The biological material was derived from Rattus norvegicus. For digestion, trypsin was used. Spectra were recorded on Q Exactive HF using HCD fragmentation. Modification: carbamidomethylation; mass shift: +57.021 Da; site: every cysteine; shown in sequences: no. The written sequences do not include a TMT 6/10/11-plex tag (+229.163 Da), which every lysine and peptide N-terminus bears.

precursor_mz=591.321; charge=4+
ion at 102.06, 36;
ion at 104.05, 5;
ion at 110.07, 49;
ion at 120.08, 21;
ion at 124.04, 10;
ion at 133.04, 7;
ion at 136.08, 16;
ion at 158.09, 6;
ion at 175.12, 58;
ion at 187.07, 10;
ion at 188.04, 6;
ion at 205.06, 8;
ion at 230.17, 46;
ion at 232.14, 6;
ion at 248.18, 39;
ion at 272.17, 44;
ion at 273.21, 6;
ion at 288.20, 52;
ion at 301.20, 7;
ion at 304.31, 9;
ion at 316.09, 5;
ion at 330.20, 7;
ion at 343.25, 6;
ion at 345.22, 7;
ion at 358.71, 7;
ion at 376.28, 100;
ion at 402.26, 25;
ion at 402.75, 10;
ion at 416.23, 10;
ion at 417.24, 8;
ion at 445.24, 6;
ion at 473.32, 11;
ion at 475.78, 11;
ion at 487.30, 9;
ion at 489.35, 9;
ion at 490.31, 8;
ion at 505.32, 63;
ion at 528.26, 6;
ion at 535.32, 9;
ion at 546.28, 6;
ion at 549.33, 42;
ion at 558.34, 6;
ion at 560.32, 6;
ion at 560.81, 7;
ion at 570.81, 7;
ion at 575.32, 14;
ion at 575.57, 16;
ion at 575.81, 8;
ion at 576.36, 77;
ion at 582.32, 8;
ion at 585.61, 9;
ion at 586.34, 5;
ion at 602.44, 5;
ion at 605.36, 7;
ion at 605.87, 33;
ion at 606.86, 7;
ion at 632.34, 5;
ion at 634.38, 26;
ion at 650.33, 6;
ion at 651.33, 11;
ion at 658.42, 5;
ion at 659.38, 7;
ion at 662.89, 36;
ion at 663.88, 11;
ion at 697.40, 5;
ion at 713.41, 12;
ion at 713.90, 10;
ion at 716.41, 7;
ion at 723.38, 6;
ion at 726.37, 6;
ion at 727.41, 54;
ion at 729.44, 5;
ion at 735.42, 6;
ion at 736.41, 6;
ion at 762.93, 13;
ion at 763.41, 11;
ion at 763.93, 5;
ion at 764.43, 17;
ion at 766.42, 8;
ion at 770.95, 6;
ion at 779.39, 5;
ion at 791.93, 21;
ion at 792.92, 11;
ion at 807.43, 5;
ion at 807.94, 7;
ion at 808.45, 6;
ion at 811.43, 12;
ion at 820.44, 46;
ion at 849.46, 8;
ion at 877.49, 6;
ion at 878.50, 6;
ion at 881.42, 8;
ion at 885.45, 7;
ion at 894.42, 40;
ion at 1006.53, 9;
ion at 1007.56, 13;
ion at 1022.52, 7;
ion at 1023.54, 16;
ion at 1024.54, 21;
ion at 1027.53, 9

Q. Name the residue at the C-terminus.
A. Lysine (K).

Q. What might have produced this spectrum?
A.
1. KTDFFIGGEEGM[Oxidation]AEK	high, 99%

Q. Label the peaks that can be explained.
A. y1 (376.28) | y2 (505.32) | y3 (576.36) | b3²⁺ (402.26) | b5²⁺ (549.33) | b6²⁺ (605.87) | b7²⁺ (634.38) | b8²⁺ (662.89) | b9²⁺ (727.41) | b10²⁺ (791.93) | b11²⁺ (820.44) | b12-NH3²⁺ (885.45) | p-CH4SO⁴⁺ (575.32) | E immonium (102.06) | M immonium (104.05) | F immonium (120.08) | intact tag (230.17) | p-CH4SO⁴⁺ isotope (575.57)

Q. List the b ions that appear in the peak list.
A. b3, b5, b6, b7, b8, b9, b10 and b11.